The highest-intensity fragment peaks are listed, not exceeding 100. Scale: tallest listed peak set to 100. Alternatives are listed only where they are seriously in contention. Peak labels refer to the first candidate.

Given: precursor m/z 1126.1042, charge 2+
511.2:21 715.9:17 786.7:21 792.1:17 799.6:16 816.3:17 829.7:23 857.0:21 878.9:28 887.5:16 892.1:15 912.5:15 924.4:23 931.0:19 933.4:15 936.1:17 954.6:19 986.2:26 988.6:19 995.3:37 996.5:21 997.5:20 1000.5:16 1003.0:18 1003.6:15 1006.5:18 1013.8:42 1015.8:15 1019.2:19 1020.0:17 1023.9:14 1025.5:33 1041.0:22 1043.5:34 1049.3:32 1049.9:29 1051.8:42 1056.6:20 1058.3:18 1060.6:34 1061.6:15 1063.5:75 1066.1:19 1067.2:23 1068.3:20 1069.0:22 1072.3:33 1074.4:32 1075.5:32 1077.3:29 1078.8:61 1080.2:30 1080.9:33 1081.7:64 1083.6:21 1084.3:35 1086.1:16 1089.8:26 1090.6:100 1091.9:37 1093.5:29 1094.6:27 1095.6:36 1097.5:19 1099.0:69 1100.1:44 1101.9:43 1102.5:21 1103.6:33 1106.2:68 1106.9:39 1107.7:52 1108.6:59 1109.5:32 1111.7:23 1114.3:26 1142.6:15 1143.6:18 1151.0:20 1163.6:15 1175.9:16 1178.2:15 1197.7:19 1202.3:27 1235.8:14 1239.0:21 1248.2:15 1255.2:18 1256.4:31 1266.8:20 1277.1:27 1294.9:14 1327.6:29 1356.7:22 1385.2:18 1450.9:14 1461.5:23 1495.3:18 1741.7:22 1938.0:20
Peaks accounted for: 511.2 y5; 924.4 y9; 995.3 y10; 1142.6 y11; 1327.6 b13
Best hit: (cam)-GVPVAEEVSALFAGELNPVAPK (less likely, 35%)
Precursor neutral mass: 2250.194 Da

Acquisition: The peptides come from proteins digested with trypsin. Dissociation method: CID. Expect fragment mass errors of up to 0.5 m/z.